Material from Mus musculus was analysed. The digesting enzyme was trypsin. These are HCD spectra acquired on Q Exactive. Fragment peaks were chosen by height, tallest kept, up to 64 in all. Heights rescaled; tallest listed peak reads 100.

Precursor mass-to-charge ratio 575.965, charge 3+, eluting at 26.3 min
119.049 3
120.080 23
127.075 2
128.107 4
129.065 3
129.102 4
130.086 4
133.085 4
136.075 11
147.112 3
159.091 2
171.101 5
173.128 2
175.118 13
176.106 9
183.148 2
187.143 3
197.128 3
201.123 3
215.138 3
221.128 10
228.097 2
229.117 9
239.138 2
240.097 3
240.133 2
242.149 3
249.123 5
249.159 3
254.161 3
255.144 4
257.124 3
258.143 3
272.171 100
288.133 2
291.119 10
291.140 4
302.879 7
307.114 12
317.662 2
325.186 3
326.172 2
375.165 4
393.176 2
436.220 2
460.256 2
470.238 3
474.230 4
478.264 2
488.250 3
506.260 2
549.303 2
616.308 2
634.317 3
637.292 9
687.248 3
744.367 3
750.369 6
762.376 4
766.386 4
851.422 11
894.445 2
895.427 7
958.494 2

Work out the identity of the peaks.
120.08 (imm F), 136.08 (imm Y), 173.13 (int. SI-CO), 175.12 (y1), 187.14 (int. LT-CO), 197.13 (int. LT-H2O), 201.12 (int. SI), 215.14 (int. LT), 221.13 (a2), 240.13 (int. GSI-H2O), 242.15 (int. IQ), 249.12 (b2), 254.16 (y2-H2O), 255.14 (y2-NH3), 257.12 (int. QQ), 258.14 (int. GSI), 272.17 (y2), 288.13 (b3-H2O), 375.17 (b4-H2O), 393.18 (b4), 474.23 (y4), 478.26 (a5), 488.25 (b5-H2O), 506.26 (b5), 616.31 (b6-H2O), 634.32 (b6), 637.29 (y5), 744.37 (b7-H2O), 750.37 (y6), 762.38 (b7), 851.42 (y7), 958.49 (b9-H2O)

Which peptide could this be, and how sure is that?
FTGSIQQLTIYSDPR (prob. 99%)

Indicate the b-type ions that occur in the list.
b2, b4, b5, b6 and b7.

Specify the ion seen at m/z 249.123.
m/z 249.123 represents b2, namely the first 2 residues (FT), charge 1+.

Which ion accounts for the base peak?
m/z 272.171: y2, the last 2 residues (PR), charge 1+.